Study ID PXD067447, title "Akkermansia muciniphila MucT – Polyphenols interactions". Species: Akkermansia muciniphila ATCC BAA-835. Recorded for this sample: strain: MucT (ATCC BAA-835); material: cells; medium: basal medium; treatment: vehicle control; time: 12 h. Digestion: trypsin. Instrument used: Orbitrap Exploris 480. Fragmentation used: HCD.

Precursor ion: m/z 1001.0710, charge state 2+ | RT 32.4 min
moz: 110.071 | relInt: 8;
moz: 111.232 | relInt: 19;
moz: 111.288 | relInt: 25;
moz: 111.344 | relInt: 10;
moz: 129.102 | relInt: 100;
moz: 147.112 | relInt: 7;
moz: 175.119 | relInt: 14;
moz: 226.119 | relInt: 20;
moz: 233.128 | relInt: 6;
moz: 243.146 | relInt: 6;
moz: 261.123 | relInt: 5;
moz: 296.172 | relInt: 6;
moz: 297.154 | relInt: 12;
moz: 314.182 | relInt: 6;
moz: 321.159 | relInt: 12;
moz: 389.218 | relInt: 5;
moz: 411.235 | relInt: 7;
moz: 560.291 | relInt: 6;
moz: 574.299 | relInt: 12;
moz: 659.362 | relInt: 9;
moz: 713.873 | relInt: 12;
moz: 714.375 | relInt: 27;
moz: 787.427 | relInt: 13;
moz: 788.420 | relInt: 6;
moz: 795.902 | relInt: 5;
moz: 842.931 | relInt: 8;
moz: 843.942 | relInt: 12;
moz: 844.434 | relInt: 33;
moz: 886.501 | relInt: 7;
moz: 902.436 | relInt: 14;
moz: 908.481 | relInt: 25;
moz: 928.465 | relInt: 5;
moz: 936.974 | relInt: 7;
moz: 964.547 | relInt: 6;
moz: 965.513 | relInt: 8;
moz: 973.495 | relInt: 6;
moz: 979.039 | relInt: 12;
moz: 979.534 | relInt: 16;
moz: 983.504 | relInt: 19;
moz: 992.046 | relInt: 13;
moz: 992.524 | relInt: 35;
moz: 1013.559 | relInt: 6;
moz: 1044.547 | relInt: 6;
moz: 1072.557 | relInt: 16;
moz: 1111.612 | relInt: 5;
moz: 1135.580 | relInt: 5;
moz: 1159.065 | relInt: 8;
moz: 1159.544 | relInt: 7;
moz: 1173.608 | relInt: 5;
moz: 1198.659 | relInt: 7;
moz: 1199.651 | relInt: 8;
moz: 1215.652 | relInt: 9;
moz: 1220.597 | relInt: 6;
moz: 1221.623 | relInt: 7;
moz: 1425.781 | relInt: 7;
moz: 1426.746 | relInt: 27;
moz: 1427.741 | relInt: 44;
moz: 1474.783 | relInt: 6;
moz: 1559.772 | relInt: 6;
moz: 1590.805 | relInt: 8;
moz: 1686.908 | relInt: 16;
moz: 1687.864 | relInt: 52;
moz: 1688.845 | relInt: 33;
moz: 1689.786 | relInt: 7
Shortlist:
- FVNGLRVTTPEAISIVER	tentative
Neutral mass: 2000.127 Da
Fragment annotation: y1 (175.119), precursor-H2O++ (992.046), y11 (1215.652), y9 (1013.559)